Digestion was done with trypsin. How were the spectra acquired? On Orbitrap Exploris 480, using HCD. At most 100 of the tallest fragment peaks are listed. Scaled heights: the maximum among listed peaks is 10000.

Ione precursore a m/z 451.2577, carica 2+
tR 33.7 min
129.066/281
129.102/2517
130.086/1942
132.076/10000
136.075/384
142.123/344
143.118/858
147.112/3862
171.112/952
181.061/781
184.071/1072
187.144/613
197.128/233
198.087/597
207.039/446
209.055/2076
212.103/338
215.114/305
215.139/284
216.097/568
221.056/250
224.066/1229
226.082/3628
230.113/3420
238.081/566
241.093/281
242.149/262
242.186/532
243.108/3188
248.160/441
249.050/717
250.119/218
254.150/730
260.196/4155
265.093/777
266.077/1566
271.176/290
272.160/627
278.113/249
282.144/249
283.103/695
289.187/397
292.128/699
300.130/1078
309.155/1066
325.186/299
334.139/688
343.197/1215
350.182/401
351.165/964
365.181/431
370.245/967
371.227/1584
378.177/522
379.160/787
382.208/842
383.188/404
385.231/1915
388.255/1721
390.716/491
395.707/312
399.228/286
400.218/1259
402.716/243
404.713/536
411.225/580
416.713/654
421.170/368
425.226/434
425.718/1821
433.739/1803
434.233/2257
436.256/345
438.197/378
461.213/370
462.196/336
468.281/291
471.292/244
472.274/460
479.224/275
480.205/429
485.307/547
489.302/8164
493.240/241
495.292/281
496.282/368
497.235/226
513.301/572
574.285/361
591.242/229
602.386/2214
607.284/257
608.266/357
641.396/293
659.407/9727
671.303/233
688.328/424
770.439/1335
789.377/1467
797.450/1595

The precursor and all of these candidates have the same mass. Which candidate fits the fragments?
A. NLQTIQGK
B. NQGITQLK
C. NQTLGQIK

Candidate B: NQGITQLK.

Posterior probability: 99%
Assigned peaks: y1 at 147.112, y2 at 260.196, y3 at 388.255, y4 at 489.302, y5 at 602.386, y6 at 659.407, b2 at 243.108, b3 at 300.130, y1-H2O at 129.102, y1-NH3 at 130.086, y2-H2O at 242.186, y3-H2O at 370.245, y3-NH3 at 371.227, y4-H2O at 471.292, y4-NH3 at 472.274, y6-H2O at 641.396, y7-NH3 at 770.439, y7-H2O(2+) at 385.231, b2-NH3 at 226.082, b3-NH3 at 283.103, b5-NH3 at 497.235, a2 at 215.114, int(GI-CO) at 143.118, int(GI) at 171.112, int(TQ-H2O) at 212.103, int(TQ) at 230.113, int(QL) at 242.149, int(GIT-H2O) at 254.150, int(GIT) at 272.160, int(ITQ-H2O) at 325.186, int(ITQ) at 343.197, int(QGIT) at 400.218
Another precursor seems to contribute: ITNYYTK, 2+, precursor 451.73. Ions: b2 at 215.139, y2 at 248.160, y3 at 411.225, y4 at 574.285, y5 at 688.328, y6 at 789.377